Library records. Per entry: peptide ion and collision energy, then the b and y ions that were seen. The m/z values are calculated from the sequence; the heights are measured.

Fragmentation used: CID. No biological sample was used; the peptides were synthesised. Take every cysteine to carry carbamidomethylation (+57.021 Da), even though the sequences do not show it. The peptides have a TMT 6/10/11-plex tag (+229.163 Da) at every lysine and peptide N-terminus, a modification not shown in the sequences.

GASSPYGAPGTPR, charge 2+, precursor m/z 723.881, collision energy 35
272.172 11 y2
287.192 12 b1
328.180 1 y7(2+)
358.229 22 b2
373.219 3 y3
430.241 3 y4
445.261 27 b3
501.754 3 y10(2+)
527.294 50 y5
532.293 41 b4
545.270 2 y11(2+)
598.331 8 y6
629.346 8 b5
655.352 17 y7
792.409 11 b6
818.416 7 y8
849.430 22 b7
915.468 64 y9
920.468 100 b8
1002.500 21 y10
1017.520 1 b9
1074.542 3 b10
1089.532 27 y11
1160.569 15 y12
1175.589 22 b11
1272.642 11 b12

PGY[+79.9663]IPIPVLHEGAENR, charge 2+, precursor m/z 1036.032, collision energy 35
384.244 6 b2
418.204 2 y3
489.242 11 y4
546.263 19 y5
617.831 5 y11(2+)
627.274 23 b3
675.306 9 y6
722.899 2 y13(2+)
740.358 39 b4
763.404 3 b11(2+)
791.915 4 b12(2+)
812.365 18 y7
827.434 3 b13(2+)
837.411 7 b5
844.414 3 y14(2+)
872.925 5 y15(2+)
925.449 19 y8
948.977 4 b15(2+)
950.495 82 b6
1024.517 3 y9
1047.548 2 b7
1121.570 100 y10
1146.616 15 b8
1234.654 2 y11
1259.700 10 b9
1331.707 60 y12
1396.759 8 b10
1444.791 9 y13
1525.802 12 b11
1582.823 1 b12
1653.860 1 b13
1687.820 1 y14
1744.842 5 y15
1782.903 7 b14
1896.946 6 b15

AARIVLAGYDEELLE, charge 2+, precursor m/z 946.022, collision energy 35
462.813 1 b7(2+)
528.346 1 b3
572.856 2 b9(2+)
630.369 43 b10(2+)
694.890 17 b11(2+)
740.498 5 b5
759.412 90 b12(2+)
815.954 100 b13(2+)
853.582 7 b6
872.496 50 b14(2+)
924.619 6 b7
981.641 2 b8
1144.704 3 b9
1259.731 5 b10
1388.774 2 b11
1517.816 6 b12
1630.900 4 b13

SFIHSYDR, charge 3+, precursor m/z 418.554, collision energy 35
175.119 15 y1
290.146 2 y2
317.202 1 b1
339.154 31 y5(2+)
357.710 41 b4(2+)
401.226 20 b5(2+)
453.209 13 y3
464.271 22 b2
482.758 1 b6(2+)
540.241 100 y4
577.355 74 b3
677.300 9 y5
714.414 1 b4

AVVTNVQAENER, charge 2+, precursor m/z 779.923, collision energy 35
301.207 73 b1
304.162 3 y2
373.675 5 y6(2+)
400.276 95 b2
418.204 38 y3
499.344 75 b3
530.755 5 y9(2+)
547.247 9 y4
600.392 32 b4
618.284 26 y5
714.435 54 b5
746.343 30 y6
813.503 50 b6
845.411 26 y7
941.562 48 b7
959.454 37 y8
1012.599 27 b8
1060.502 97 y9
1141.641 45 b9
1159.570 100 y10
1255.684 8 b10
1258.639 60 y11
1384.727 31 b11

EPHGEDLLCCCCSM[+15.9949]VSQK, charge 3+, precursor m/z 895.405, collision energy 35
345.721 5 y4(2+)
359.213 20 b1
376.276 35 y1
390.198 5 b5(2+)
447.711 35 b6(2+)
456.266 2 b2
504.334 45 y2
560.795 18 b8(2+)
591.366 100 y3
593.324 32 b3
622.785 8 y8(2+)
640.811 25 b9(2+)
650.346 5 b4
690.435 43 y4
702.801 10 y9(2+)
720.826 5 b10(2+)
779.389 12 b5
782.816 20 y10(2+)
800.841 15 b11(2+)
837.470 22 y5
839.358 15 y11(2+)
880.857 15 b12(2+)
924.502 43 y6
953.414 2 y13(2+)
997.890 58 b14(2+)
1007.500 22 b7
1017.935 5 y14(2+)
1046.446 10 y15(2+)
1047.425 83 b15(2+)
1084.533 20 y7
1090.941 22 b16(2+)
1114.975 2 y16(2+)
1120.584 38 b8
1154.970 18 b17(2+)
1163.501 20 y17(2+)
1244.563 15 y8
1280.614 15 b9
1404.594 10 y9
1440.645 2 b10
1564.625 8 y10

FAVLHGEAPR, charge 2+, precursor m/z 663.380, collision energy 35
272.172 8 y2
333.670 2 y6(2+)
343.209 57 y3
377.239 39 b1
390.212 2 y7(2+)
399.247 7 b5(2+)
427.758 6 b6(2+)
439.746 1 y8(2+)
448.276 42 b2
472.251 4 y4
475.264 4 y9(2+)
492.279 18 b7(2+)
527.798 25 b8(2+)
529.273 30 y5
547.344 100 b3
576.324 5 b9(2+)
666.332 1 y6
779.416 54 y7
797.487 27 b5
854.509 9 b6
878.484 31 y8
949.521 66 y9
983.551 84 b7
1054.588 37 b8
1151.641 10 b9

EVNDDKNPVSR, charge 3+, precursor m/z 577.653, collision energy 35
175.119 3 y1
262.151 2 y2
359.213 8 b1
458.272 14 y4
465.290 100 y6(2+)
522.804 85 y7(2+)
637.339 57 y9(2+)
685.869 3 b8(2+)
686.873 14 y10(2+)
687.351 48 b4
735.404 20 b9(2+)
778.920 26 b10(2+)
802.378 39 b5

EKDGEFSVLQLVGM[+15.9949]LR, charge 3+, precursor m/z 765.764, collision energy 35
416.739 79 y7(2+)
492.260 14 y4
509.284 36 b5(2+)
582.819 14 b6(2+)
591.328 21 y5
626.335 29 b7(2+)
675.869 100 b8(2+)
704.412 21 y6
732.898 64 y13(2+)
796.440 86 b10(2+)
831.498 7 b3
832.471 21 y7
852.982 50 b11(2+)
902.516 21 b12(2+)
931.027 14 b13(2+)
945.555 21 y8
969.040 7 y15(2+)
1061.087 7 b15(2+)
1464.788 14 y13

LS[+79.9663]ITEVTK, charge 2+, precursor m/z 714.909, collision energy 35
343.254 33 b1
376.276 90 y1
403.745 2 y5(2+)
460.287 3 y6(2+)
477.323 32 y2
510.253 16 b2
543.786 7 y7(2+)
576.392 41 y3
623.337 8 b3
705.434 100 y4
724.384 3 b4
806.482 70 y5
853.427 11 b5
919.566 50 y6
952.495 17 b6
1053.543 8 b7
1086.565 10 y7

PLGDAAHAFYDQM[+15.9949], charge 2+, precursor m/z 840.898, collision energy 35
294.112 5 y2
409.139 7 y3
440.307 4 b2
446.248 27 b7(2+)
481.766 48 b8(2+)
497.328 4 b3
555.301 48 b9(2+)
572.202 12 y4
612.355 37 b4
636.832 29 b10(2+)
683.393 13 b5
694.346 100 b11(2+)
719.271 16 y5
754.430 43 b6
758.375 74 b12(2+)
790.308 13 y6
891.489 50 b7
927.367 12 y7
962.526 49 b8
998.404 3 y8
1069.441 13 y9
1109.594 42 b9
1241.489 3 y11
1272.657 19 b10
1387.684 28 b11
1515.743 1 b12

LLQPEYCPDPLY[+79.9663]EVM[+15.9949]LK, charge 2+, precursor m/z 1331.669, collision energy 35
376.276 6 y1
456.338 18 b2
489.360 10 y2
584.397 87 b3
636.395 8 y3
681.450 3 b4
716.853 2 y9(2+)
735.464 4 y4
810.492 28 b5
845.395 1 y11(2+)
864.506 4 y5
926.927 2 y12(2+)
973.556 40 b6
991.448 4 y13(2+)
1039.974 9 y14(2+)
1104.004 4 y15(2+)
1107.536 5 y6
1133.586 55 b7
1160.546 5 y16(2+)
1220.620 9 y7
1230.639 4 b8
1317.673 46 y8
1345.666 100 b9
1432.700 8 y9
1442.719 2 b10
1529.752 34 y10
1555.803 7 b11
1689.783 8 y11
1798.832 4 b12
1852.846 10 y12
1927.875 6 b13
1981.889 9 y13

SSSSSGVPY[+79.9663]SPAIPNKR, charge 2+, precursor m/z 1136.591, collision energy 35
404.234 2 b2
491.266 3 b3
532.377 5 y2
556.343 2 y8(2+)
578.298 5 b4
646.420 2 y3
665.330 9 b5
677.858 1 y9(2+)
722.352 26 b6
726.384 12 y10(2+)
743.473 100 y4
804.429 22 y12(2+)
821.420 90 b7
847.945 1 y13(2+)
856.557 25 y5
891.461 2 y14(2+)
918.473 3 b8
927.594 5 y6
934.977 2 y15(2+)
978.493 8 y16(2+)
1024.646 33 y7
1049.535 6 b16(2+)
1111.678 19 y8
1161.503 5 b9
1248.535 5 b10
1354.708 8 y9
1416.625 12 b12
1451.761 70 y10
1529.709 47 b13
1550.829 3 y11
1607.851 14 y12
1626.761 1 b14
1694.883 3 y13
1740.804 2 b15
1781.915 1 y14
1868.947 1 y15

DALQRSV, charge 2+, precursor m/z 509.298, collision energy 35
205.118 9 y2
245.143 5 y4(2+)
345.197 64 b1
361.219 9 y3
407.243 100 b5(2+)
416.234 50 b2
450.759 41 b6(2+)
489.278 9 y4
529.318 45 b3
602.362 9 y5
657.377 59 b4
673.399 100 y6